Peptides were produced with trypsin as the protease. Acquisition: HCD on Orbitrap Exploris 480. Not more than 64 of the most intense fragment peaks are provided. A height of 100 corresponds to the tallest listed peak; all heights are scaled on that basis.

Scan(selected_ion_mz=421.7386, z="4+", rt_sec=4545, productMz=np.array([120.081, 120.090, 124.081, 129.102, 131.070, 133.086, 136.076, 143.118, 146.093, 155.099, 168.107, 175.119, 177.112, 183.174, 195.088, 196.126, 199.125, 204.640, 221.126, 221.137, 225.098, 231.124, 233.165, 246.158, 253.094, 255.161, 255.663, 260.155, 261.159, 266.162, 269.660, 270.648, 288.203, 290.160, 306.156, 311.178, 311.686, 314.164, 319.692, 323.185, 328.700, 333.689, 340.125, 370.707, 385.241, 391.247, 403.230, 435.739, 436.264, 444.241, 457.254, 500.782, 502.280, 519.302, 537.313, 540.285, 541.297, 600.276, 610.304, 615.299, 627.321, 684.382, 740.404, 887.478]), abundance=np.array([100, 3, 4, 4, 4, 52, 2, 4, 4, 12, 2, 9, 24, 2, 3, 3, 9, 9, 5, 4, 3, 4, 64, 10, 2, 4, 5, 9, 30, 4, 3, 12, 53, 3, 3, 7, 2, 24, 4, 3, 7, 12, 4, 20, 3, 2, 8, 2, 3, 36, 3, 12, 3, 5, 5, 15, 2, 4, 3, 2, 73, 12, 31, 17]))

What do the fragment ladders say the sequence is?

Precursor at m/z 421.7386 and 4+, hence neutral mass 1682.925 Da.

y ions: C-terminus first, starting mass water plus a proton (19.018):
y1 175.119: +156.101 = R
y2 288.203: +113.084 = L/I
y3 403.230: +115.027 = D
y4 540.285: +137.055 = H
y5 627.321: +87.036 = S
y6 740.404: +113.083 = L/I
y7 887.478: +147.074 = F
Step from the last y ion to MH+: 796.45 = a gap (residues unknown)

b ladder, starting at 1.007 for a proton, read from the N-terminus:
b2 266.162: +265.155 = a gap that could be H + K
b3 323.185: +57.023 = G
b4 436.264: +113.079 = L/I
b5 537.313: +101.049 = T
b6 684.382: +147.069 = F

Across the two ladders, b 684.382 to the complement of y 887.478: 113.08 = L/I

Putting the steps together: [265.155 Da]GLTFLFLSHDLR. This is not a full sequence. Each L may be isoleucine.

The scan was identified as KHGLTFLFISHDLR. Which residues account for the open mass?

KH weighs 265.154, for the gap of 265.155.
Whole peptide: calculated 1682.926 Da, measured 1682.925.

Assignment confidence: 0.99
Marked peaks: 120.081 imm. F, 146.093 b4^3+, 175.119 y1, 195.088 internal HG, 225.098 internal SH, 233.165 internal FL-CO, 253.094 internal HD, 260.155 b5-H2O^2+, 261.159 internal FL, 266.162 b2, 270.648 y4^2+, 288.203 y2, 306.156 b3-NH3, 314.164 y5^2+, 323.185 b3, 333.689 b6-H2O^2+, 340.125 internal SHD, 370.707 y6^2+, 403.230 y3, 436.264 b4, 444.241 y7^2+, 500.782 y8^2+, 519.302 b5-H2O, 537.313 b5, 540.285 y4, 627.321 y5, 684.382 b6, 740.404 y6, 887.478 y7